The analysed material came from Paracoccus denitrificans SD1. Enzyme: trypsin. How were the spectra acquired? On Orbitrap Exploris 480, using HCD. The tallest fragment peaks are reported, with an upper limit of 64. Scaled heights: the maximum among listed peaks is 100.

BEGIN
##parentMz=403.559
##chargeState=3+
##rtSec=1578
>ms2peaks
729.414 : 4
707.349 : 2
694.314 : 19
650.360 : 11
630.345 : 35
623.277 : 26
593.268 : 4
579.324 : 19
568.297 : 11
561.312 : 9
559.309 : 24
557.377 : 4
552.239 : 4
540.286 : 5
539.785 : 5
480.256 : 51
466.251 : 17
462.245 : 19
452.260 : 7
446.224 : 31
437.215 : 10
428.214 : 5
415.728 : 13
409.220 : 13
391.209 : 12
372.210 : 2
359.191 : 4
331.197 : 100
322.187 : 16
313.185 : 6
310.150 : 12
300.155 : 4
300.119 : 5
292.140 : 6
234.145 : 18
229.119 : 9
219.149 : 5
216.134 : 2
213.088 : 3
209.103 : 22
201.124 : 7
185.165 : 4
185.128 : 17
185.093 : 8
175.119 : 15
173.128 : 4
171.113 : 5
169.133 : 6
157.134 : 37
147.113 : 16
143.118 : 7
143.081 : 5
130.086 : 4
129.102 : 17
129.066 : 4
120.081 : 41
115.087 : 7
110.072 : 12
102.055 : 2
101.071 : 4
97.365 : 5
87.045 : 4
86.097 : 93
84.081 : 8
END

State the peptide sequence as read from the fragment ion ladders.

The precursor ion (m/z 403.559, charge 3+) has a neutral mass of 1207.655 Da.

Take water plus a proton (19.018) as the start and read the y series from the C-terminus:
y1 147.113: +128.095 = K
y2 234.145: +87.032 = S
y3 331.197: +97.052 = P
y4 446.224: +115.027 = D
y5 559.309: +113.085 = L/I
y6 630.345: +71.036 = A
y7 729.414: +99.069 = V
Gap between the last y ion and the whole peptide (MH+): 479.25 = an unread stretch

b ladder, starting at 1.007 for a proton, read from the N-terminus:
b2 209.103: +208.096 = possibly A + H
b3 310.150: +101.047 = T
b4 409.220: +99.070 = V
b5 480.256: +71.036 = A
b6 579.324: +99.068 = V
b7 650.360: +71.036 = A

That gives <gap 208.096>TVAVALDPSK; these steps do not settle the rest. Any L could be I.

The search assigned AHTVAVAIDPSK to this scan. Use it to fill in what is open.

208.096 Da is AH, whose residues add up to 208.096.
Its calculated mass is 1207.656 Da, and the precursor gives 1207.655.

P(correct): 99%
Labelled peaks: y3 331.197, L/I immonium 86.097, b5 480.256, int(AI-CO) 157.134, y6 630.345, y4 446.224, y5 559.309, b2 209.103, b6 579.324, b5-H2O 462.245, y2 234.145, int(AI) 185.128, y1-H2O 129.102, y1 147.113, b4 409.220, H immonium 110.072, b4-H2O 391.209, b3 310.150, b7 650.360, b6-H2O 561.312, int(ID) 229.119, int(PS) 185.093, K-NH3 immonium 84.081, a5 452.260, int(VA-CO) 143.118, int(TV) 201.124, y3-H2O 313.185, b3-H2O 292.140, int(VA) 171.113, y4-H2O 428.214, int(DPS) 300.119, int(TV-CO) 173.128, int(AID) 300.155, y1-NH3 130.086, y7 729.414, int(DP) 213.088, y2-H2O 216.134